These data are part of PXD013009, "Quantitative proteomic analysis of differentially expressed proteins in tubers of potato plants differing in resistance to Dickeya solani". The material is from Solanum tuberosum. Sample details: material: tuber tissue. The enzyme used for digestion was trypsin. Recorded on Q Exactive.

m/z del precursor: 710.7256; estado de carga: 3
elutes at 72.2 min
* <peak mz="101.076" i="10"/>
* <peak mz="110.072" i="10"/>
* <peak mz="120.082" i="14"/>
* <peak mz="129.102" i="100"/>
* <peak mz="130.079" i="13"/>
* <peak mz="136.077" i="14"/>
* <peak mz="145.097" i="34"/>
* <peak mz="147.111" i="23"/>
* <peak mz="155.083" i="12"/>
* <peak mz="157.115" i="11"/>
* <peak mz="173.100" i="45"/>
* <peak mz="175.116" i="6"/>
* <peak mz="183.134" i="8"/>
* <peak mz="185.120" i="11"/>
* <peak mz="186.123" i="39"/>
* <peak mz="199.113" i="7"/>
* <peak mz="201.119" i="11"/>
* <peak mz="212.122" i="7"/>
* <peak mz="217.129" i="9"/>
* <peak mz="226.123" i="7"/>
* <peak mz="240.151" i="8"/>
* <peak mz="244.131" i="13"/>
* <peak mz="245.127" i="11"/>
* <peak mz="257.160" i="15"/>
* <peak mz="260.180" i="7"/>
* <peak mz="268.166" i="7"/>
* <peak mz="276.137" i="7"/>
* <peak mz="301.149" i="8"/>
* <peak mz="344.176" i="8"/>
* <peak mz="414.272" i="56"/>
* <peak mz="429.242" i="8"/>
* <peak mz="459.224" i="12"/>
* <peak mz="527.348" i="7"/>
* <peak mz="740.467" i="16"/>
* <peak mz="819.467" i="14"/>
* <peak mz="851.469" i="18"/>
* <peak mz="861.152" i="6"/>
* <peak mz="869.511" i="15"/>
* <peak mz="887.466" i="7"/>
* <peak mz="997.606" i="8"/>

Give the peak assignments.
147.11: y_1 | 414.27: y_4 | 527.35: y_5 | 740.47: y_8 | 869.51: y_9 | 997.61: y_10 | 851.47: y_16 2+ | 244.13: b_3 | 301.15: b_4 | 429.24: b_5 | 887.47: b_9 | 129.10: y_1-H2O | 819.47: y_16-CH4SO 2+ | 155.08: b_2-H2O | 226.12: b_3-H2O | 145.10: a_2 | 257.16: AGK internal | 268.17: LPG internal | 459.22: PFVD internal | 120.08: imm. F

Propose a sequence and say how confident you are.
  TAAGKPFVDVM[+15.9949]KEGGVLPGIK (99%)

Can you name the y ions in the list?
y1, y4, y5, y8, y9, y10 and y16.

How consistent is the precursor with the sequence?
Against the calculated m/z of 710.7258, the error is -0.2 ppm.

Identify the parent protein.
Fructose-bisphosphate aldolase (KY290_006001, A0ABQ7WFR4), residues 83 to 103 (not unique: other genes encoding it, 2).

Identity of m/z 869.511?
That peak, m/z 869.511, is y_9: the last 9 residues (EGGVLPGIK), charge 1+.